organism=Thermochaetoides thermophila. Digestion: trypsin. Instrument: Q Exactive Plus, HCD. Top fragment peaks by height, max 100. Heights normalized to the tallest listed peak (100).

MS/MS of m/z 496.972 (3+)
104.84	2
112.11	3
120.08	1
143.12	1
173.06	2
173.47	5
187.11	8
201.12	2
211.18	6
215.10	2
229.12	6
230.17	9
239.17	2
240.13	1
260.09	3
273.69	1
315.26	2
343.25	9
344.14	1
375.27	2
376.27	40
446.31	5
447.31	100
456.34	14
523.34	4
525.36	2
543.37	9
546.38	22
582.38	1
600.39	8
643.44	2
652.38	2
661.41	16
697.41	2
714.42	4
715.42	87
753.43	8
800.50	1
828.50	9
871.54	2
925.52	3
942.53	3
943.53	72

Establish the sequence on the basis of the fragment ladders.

The precursor, m/z 496.972 with charge state 3+, has neutral mass 1487.894 Da.

In the y series, reading runs from the C-terminus and begins at water plus a proton (19.018):
y1 376.27: +357.25 = K(+229.16)
y2 447.31: +71.04 = A
y3 546.38: +99.07 = V
y4 661.41: +115.03 = D
Beyond the last y ion, up to the whole peptide (MH+): 827.49 = residues not identified by this step

For the b series, read from the N-terminus and start from a proton (1.007):
b1 343.25: +342.24 = L/I with the terminal +229.16
b2 456.34: +113.09 = L/I
b3 543.37: +87.03 = S
b4 600.39: +57.02 = G
b5 715.42: +115.03 = D
b6 828.50: +113.08 = L/I
b7 943.53: +115.03 = D
From the final b ion to the whole peptide (MH+ minus water): 527.36 = residues not identified by this step

Record: peptide (tmt)-LLSGDLDVAK(tmt), matched; mass 1487.896 Da, calculated. The masses do not tell L from I, so that choice is not read from the ladders.

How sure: 0.99
Explained peaks: 173.06 -> internal GD, 187.11 -> internal DV-CO, 201.12 -> internal LS, 215.10 -> internal DV, 229.12 -> internal DL, 230.17 -> intact tag, 260.09 -> internal SGD, 273.69 -> y3(2+), 315.26 -> a1, 343.25 -> b1, 344.14 -> internal DLD, 376.27 -> y1, 447.31 -> y2, 456.34 -> b2, 525.36 -> b3-H2O, 543.37 -> b3, 546.38 -> y3, 582.38 -> b4-H2O, 600.39 -> b4, 661.41 -> y4, 697.41 -> b5-H2O, 715.42 -> b5, 800.50 -> a6, 828.50 -> b6, 925.52 -> b7-H2O, 943.53 -> b7